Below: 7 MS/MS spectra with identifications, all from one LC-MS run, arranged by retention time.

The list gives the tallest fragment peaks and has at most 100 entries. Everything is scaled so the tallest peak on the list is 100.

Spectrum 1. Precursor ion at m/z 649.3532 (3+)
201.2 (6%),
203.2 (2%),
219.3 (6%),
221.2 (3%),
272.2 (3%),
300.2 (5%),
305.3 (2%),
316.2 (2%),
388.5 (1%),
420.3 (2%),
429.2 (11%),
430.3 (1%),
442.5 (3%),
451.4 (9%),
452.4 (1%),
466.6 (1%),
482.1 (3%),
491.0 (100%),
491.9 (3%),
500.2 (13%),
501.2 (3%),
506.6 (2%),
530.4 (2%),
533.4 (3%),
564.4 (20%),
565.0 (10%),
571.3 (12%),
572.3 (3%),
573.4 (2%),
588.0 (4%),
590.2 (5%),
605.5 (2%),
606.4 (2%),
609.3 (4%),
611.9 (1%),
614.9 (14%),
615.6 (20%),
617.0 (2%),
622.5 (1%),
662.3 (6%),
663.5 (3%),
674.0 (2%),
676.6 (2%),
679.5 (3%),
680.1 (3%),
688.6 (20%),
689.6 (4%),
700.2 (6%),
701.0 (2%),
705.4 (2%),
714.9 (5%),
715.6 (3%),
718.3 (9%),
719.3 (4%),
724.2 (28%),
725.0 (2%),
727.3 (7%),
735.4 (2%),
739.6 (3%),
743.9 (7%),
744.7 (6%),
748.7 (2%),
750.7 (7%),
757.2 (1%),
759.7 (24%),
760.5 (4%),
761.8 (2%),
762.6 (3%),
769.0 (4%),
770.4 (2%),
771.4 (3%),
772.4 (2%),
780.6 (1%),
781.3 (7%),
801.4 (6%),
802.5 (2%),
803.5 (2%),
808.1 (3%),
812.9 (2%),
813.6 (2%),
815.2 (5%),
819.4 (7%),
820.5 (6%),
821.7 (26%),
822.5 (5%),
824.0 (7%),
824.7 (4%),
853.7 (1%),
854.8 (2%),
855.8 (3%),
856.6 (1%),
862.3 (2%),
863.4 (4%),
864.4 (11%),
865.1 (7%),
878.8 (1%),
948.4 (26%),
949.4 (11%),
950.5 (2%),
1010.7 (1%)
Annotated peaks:
451.4,y1
491.0,y3^2+
564.4,y4^2+
614.9,y5^2+
688.6,y6^2+
724.2,y7^2+
759.7,y8^2+
824.0,y9^2+
300.2,b3
429.2,b4
500.2,b5
571.3,b6
718.3,b7
819.4,b8
801.4,b8-H2O
948.4,b9-H2O
201.2,a2
272.2,a3
430.3,b4 M+1
452.4,y1 M+1
501.2,b5 M+1
572.3,b6 M+1
719.3,b7 M+1
802.5,b8-H2O M+1
949.4,b9-H2O M+1
Sequence: [Acetyl]-ADAEAAM[Oxidation]TFPK[iTRAQ8plex]K[iTRAQ8plex]
Certainty: 99%
Could also be: none
Elemental formula: C72[13C]14H140N20[15N]2O26S; Backbone bonds with an ion: 8 of 11; Protein: H/ACA ribonucleoprotein complex subunit DKC1 (Dkc1, P40615); Location: 2-13

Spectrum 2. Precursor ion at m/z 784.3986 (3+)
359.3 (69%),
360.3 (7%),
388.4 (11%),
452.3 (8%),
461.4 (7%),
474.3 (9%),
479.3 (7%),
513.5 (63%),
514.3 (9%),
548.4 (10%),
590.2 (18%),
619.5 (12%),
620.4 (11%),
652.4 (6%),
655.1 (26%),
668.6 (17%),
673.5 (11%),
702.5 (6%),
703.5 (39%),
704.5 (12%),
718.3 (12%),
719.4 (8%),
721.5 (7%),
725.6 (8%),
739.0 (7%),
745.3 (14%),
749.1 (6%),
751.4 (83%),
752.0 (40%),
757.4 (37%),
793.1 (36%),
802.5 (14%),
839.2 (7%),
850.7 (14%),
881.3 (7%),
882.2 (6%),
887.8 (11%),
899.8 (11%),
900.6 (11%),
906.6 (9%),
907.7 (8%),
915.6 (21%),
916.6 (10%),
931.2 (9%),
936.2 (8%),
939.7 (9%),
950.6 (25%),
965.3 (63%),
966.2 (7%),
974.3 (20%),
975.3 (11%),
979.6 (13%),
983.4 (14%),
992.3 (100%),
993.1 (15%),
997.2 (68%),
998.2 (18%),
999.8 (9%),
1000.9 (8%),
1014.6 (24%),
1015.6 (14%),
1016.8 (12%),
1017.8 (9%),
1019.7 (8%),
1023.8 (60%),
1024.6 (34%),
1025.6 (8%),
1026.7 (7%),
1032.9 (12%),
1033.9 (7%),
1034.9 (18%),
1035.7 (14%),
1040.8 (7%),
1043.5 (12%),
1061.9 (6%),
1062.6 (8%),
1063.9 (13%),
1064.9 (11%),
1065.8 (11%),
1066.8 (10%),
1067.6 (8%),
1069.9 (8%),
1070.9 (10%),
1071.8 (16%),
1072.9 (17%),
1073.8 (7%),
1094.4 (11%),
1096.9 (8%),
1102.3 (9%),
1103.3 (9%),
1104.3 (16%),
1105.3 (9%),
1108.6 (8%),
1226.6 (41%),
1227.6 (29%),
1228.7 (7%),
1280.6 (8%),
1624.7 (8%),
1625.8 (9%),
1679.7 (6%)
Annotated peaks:
359.3,y3
474.3,y4
906.6,y5
1019.7,y6
590.2,y7^2+
655.1,y8^2+
793.1,y10^2+
850.7,y11^2+
899.8,y12^2+
950.6,y13^2+
452.3,b1
652.4,b3
1043.5,b6
939.7,b10^2+
997.2,b11^2+
1040.8,b12^2+
360.3,y3 M+1
Sequence: [iTRAQ8plex]-M[Oxidation]TVDFEEC[Carbamidomethyl]LK[iTRAQ8plex]DSPR
Certainty: 99%
Could also be: none
Elemental formula: C86[13C]14H163N25[15N]2O33S2; Backbone bonds with an ion: 11 of 13; Protein: Arf-GAP with coiled-coil, ANK repeat and PH domain-containing protein 2 (Acap2, Q5FVC7); Location: 3-16

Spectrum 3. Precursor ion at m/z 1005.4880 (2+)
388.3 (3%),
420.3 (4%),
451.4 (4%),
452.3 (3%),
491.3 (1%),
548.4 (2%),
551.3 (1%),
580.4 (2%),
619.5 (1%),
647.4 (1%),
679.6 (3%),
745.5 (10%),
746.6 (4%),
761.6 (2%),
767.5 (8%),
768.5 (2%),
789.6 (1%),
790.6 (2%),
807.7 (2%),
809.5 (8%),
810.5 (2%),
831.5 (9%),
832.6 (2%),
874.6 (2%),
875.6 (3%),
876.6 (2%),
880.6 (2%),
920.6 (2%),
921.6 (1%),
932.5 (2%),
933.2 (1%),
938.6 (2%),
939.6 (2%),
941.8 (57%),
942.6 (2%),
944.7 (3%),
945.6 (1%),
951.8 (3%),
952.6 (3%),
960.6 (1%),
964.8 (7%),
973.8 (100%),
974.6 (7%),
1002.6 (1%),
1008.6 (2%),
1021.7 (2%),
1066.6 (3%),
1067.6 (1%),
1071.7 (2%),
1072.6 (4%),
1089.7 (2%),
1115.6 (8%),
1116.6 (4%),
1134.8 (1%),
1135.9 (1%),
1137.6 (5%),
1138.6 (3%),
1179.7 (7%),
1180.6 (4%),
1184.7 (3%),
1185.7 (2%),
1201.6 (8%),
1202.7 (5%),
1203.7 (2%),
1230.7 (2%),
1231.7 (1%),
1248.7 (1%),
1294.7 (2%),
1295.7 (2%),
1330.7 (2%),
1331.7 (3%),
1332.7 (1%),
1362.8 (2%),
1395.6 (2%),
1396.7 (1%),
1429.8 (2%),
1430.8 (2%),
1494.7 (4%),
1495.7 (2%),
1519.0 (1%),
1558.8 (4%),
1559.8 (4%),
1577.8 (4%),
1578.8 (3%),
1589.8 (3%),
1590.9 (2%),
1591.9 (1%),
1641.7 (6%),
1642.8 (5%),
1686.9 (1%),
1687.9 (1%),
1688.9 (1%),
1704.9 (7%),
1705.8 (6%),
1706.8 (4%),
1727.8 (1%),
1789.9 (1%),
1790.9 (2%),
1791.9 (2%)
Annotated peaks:
809.5,y7
938.6,y8
1066.6,y9
1179.7,y10
1558.8,y13
452.3,b1
831.5,b4
944.7,b5
1072.6,b6
1201.6,b7
548.4,y5-NH3
1184.7,b7-NH3
810.5,y7 M+1
832.6,b4 M+1
939.6,y8 M+1
945.6,b5 M+1
1067.6,y9 M+1
1180.6,y10 M+1
1185.7,b7-NH3 M+1
1202.7,b7 M+1
1559.8,y13 M+1
Sequence: [iTRAQ8plex]-M[Oxidation]YTDIQEPM[Oxidation]FTAAR
Certainty: 90%
Could also be: none
Elemental formula: C80[13C]7H136N21[15N]O28S2; Backbone bonds with an ion: 5 of 13; Protein: Ubiquilin-4 (Ubqln4, D4A3P1); Location: 279-292

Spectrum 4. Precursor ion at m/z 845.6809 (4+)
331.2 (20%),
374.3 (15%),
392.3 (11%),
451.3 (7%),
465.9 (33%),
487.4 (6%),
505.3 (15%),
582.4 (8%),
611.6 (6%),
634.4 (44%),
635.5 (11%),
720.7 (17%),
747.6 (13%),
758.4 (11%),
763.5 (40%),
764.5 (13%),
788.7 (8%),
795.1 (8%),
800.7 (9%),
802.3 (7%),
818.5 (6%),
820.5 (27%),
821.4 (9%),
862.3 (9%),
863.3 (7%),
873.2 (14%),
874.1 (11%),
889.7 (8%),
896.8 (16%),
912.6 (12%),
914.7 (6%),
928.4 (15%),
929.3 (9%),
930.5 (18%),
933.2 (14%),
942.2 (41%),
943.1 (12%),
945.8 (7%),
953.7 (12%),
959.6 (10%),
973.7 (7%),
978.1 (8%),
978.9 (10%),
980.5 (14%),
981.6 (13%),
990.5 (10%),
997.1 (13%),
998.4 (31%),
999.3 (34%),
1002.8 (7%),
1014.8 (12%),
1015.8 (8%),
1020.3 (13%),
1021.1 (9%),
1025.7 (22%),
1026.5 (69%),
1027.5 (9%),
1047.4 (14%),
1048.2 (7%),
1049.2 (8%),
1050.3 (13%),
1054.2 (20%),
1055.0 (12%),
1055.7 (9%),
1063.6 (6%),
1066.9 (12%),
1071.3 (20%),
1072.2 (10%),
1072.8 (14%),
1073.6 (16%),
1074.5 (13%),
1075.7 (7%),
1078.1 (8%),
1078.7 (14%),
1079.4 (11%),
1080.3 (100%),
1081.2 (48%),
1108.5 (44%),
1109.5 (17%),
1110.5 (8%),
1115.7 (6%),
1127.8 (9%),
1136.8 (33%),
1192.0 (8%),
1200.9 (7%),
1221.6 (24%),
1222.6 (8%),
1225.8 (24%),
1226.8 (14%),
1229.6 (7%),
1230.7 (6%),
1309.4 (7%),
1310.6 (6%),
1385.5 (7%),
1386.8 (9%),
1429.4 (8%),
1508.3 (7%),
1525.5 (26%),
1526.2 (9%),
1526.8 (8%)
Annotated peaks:
331.2,y2
930.5,y7
465.9,y7^2+
862.3,y12^2+
942.2,y13^2+
998.4,y14^2+
1080.3,y15^2+
720.7,y15^3+
1136.8,y16^2+
758.4,y16^3+
1200.9,y17^2+
1309.4,y19^2+
997.1,y22^3+
392.3,b1
505.3,b2
634.4,b3
763.5,b4
820.5,b5
980.5,b6
1108.5,b7
1221.6,b8
1225.8,b16^2+
1525.5,b21^2+
1429.4,y21-H2O^2+
487.4,b2-H2O
635.5,b3 M+1
764.5,b4 M+1
821.4,b5 M+1
1109.5,b7 M+1
1222.6,b8 M+1
Sequence: [iTRAQ8plex]-SLEEGC[Carbamidomethyl]QIYLC[Carbamidomethyl]GTK[iTRAQ8plex]SDLLEEDRR
Certainty: 99%
Could also be: none
Elemental formula: C128[13C]14H235N39[15N]2O49S2; Backbone bonds with an ion: 13 of 22; Protein: RAB24, member RAS oncogene family (Rab24, A0A096MKB0); Location: 108-130

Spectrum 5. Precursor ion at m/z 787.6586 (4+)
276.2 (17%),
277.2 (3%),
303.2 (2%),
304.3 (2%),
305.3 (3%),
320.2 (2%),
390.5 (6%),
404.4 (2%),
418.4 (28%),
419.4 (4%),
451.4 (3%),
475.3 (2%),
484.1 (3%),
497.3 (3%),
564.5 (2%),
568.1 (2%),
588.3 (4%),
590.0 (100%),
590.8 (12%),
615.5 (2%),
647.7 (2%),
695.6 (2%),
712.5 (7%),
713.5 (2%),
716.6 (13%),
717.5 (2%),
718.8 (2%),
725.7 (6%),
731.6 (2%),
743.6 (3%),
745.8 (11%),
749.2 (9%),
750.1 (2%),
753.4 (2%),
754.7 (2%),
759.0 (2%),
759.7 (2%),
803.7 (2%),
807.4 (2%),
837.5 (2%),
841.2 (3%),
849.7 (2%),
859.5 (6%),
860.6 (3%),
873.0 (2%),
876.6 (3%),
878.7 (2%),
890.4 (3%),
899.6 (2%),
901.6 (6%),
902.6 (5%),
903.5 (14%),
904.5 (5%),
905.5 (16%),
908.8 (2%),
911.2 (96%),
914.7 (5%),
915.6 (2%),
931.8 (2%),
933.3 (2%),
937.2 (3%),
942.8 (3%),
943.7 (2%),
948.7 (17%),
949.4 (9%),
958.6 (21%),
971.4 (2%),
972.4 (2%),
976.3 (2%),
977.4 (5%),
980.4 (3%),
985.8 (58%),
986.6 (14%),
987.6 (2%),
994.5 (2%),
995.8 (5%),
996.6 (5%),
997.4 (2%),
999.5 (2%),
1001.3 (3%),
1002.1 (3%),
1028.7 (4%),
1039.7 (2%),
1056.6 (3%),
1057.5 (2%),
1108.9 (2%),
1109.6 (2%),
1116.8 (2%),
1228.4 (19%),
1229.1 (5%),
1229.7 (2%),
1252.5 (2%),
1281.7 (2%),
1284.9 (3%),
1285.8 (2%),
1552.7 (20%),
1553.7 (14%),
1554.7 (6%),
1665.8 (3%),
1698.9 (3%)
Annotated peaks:
276.2,y2
712.5,y6
859.5,y7
590.0,y9^2+
745.8,y18^3+
911.2,y23^3+
418.4,b1
914.7,b6
1028.7,b7
1698.9,b13
985.8,b15^2+
958.6,b22^3+
390.5,a1
419.4,b1 M+1
713.5,y6 M+1
860.6,y7 M+1
915.6,b6 M+1
Sequence: [iTRAQ8plex]-IPLGNDNIQQEGDRDYRFPPIETR
Certainty: 99%
Could also be: none
Elemental formula: C130[13C]7H215N40[15N]O44; Backbone bonds with an ion: 8 of 23

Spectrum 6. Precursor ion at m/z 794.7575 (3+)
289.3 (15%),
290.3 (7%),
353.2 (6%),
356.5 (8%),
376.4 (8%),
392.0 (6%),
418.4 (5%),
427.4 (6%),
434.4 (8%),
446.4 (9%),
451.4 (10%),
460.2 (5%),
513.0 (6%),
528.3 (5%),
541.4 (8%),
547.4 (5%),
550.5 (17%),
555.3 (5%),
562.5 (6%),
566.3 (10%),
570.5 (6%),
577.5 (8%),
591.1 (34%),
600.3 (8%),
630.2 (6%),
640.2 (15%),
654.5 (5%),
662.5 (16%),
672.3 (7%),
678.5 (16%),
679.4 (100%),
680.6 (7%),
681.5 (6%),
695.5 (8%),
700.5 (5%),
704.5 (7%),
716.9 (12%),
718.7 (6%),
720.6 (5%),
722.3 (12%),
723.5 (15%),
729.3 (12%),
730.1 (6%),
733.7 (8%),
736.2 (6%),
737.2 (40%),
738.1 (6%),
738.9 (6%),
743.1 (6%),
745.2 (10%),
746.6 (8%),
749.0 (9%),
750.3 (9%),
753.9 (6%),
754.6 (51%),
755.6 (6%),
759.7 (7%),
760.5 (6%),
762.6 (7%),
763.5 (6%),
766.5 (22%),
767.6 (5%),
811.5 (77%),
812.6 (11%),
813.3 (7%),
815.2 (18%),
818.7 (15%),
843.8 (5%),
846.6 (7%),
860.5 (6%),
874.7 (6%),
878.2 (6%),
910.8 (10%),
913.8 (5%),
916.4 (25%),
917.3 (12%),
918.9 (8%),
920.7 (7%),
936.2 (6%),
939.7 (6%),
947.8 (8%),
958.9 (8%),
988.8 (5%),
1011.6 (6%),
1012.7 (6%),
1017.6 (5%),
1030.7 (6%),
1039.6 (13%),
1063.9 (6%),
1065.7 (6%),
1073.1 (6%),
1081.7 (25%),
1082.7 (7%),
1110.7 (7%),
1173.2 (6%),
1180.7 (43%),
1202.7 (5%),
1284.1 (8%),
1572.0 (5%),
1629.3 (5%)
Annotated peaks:
446.4,y4
600.3,y6
754.6,y8
811.5,y9
1039.6,y11
1202.7,y12
376.4,b1
704.5,b5
1081.7,b8
1180.7,b9
591.1,b9^2+
737.2,b11^2+
1572.0,b12
815.2,b13^2+
755.6,y8 M+1
812.6,y9 M+1
1082.7,b8 M+1
Sequence: [iTRAQ8plex]-AGSLADVYVYEVGPGPGGITR
Certainty: 99%
Could also be: none
Elemental formula: C100[13C]7H168N27[15N]O33; Backbone bonds with an ion: 10 of 20; Protein: Dimethyladenosine transferase 1, mitochondrial (Tfb1m, Q811P6); Location: 51-71

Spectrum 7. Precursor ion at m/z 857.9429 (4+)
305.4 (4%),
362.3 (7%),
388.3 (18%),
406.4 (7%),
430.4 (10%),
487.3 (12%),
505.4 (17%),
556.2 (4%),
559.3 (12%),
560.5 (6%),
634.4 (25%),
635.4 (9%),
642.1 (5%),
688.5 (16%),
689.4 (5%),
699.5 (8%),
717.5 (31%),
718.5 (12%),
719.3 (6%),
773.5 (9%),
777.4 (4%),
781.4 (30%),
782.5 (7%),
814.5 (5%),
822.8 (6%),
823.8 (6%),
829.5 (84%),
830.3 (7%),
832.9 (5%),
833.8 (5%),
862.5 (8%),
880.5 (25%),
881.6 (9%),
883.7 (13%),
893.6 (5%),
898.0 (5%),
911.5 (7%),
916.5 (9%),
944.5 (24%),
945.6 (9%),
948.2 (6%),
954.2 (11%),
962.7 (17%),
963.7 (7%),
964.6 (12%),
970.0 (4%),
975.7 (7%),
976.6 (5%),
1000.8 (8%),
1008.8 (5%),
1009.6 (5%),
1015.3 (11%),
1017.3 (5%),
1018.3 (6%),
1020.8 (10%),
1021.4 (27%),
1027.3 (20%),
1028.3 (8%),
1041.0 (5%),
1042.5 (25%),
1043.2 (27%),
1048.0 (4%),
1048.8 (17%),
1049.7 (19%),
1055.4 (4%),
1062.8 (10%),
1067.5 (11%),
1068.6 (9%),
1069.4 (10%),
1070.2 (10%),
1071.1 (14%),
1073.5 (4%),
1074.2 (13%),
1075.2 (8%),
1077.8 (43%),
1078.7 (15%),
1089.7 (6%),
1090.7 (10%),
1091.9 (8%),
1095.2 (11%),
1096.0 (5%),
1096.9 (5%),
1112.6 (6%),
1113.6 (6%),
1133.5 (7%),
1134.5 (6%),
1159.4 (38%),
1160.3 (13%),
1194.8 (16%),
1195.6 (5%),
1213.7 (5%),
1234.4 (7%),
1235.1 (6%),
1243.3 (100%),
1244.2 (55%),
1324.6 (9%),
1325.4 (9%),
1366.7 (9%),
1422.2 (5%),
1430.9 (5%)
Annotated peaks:
430.4,y4
559.3,y5
688.5,y6
964.6,y8
898.0,y12^2+
962.7,y13^2+
1027.3,y14^2+
1077.8,y15^2+
1159.4,y16^2+
1194.8,y17^2+
1243.3,y18^2+
829.5,y18^3+
1324.6,y19^2+
883.7,y19^3+
406.4,b1
505.4,b2
634.4,b3
781.4,b4
944.5,b5
1112.6,b7
487.3,b2-H2O
916.5,a5
560.5,y5 M+1
635.4,b3 M+1
689.4,y6 M+1
782.5,b4 M+1
945.6,b5 M+1
Sequence: [iTRAQ8plex]-TVEM[Oxidation]YPAYTEEELK[iTRAQ8plex]RFEEELAAR
Certainty: 99%
Could also be: none
Elemental formula: C138[13C]14H238N36[15N]2O49S; Backbone bonds with an ion: 15 of 22; Protein: Nucleobindin-1 (Nucb1, Q63083); Location: 334-356

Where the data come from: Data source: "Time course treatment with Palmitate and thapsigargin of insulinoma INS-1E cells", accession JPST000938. Biological source: Rattus rattus. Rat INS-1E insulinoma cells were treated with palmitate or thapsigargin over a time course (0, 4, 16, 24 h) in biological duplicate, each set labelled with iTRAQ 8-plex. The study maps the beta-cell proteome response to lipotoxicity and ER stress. Experimental condition: material: INS-1E insulinoma cells; strain: INS-1E. Enzyme used for proteolysis: trypsin. Which instrument and fragmentation? LTQ Orbitrap Velos and CID. Fragment masses are of low resolution, good to about 0.5 m/z.